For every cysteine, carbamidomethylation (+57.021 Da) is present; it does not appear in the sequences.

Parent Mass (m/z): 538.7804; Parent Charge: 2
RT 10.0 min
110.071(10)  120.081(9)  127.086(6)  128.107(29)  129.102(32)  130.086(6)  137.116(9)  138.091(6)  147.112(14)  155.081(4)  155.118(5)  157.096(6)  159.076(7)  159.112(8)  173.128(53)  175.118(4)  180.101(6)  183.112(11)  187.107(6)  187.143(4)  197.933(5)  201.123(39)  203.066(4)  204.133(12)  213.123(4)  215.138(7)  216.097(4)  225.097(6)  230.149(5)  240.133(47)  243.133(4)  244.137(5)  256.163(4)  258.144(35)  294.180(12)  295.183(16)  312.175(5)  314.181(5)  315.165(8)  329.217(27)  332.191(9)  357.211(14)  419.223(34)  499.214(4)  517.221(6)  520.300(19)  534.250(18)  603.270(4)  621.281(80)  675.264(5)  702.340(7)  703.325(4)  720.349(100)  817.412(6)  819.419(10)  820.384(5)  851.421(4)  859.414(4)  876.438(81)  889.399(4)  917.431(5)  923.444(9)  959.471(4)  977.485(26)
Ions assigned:
mz,ion
147.112,y(1)
204.133,y(2)
332.191,y(3)
419.223,y(4)
534.250,y(5)
621.281,y(6)
720.349,y(7)
819.419,y(8)
876.438,y(9)
977.485,y(10)
201.123,b(2)
258.144,b(3)
357.211,b(4)
129.102,y(1)-H2O
130.086,y(1)-NH3
187.107,y(2)-NH3
314.181,y(3)-H2O
315.165,y(3)-NH3
517.221,y(5)-NH3
603.270,y(6)-H2O
702.340,y(7)-H2O
703.325,y(7)-NH3
859.414,y(9)-NH3
959.471,y(10)-H2O
183.112,b(2)-H2O
240.133,b(3)-H2O
173.128,a(2)
230.149,a(3)
329.217,a(4)
157.096,internal-GV
159.076,internal-TG
203.066,internal-SD
216.097,internal-SQ
256.163,internal-GVV
Peptide matches:
* VTGVVSDSQGK 99%
Chemical formula: C44H77N13O18; Calculated mass: 1075.5510 Da; Precursor mass error: -4.4 ppm; Protein match: Oxysterol-binding protein 2 (OSBP2, Q969R2); Residues: 731-741; Protein's organism: Homo sapiens; Precursor neutral mass: 1075.546 Da

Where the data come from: Species: Homo sapiens. Recorded for this sample: strain: HEK293; material: cells; extract: total proteome; method: SILAC labelling; fraction: 13. The peptides come from proteins digested with trypsin. Fragmented using HCD.